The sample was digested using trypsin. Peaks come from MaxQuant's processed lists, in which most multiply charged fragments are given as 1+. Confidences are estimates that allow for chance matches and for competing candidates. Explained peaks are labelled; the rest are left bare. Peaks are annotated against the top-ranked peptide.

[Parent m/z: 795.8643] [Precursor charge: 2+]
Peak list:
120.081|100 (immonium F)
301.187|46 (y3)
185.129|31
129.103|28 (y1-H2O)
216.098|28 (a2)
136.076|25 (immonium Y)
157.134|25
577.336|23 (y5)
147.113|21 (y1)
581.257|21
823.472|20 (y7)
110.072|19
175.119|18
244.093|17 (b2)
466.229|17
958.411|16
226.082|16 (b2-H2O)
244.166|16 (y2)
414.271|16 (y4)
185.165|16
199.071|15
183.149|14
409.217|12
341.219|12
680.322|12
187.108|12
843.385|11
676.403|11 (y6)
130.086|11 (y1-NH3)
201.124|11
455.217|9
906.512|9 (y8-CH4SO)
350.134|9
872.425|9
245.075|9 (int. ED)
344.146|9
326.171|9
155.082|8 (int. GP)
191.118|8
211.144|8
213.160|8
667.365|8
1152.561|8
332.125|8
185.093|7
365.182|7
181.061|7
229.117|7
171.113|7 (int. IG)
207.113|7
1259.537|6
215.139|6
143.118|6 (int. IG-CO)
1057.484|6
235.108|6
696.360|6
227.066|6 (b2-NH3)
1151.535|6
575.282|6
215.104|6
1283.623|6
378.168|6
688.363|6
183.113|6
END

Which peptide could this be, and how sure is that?
#1 NEDDFM(ox)FVYIGPK 0.99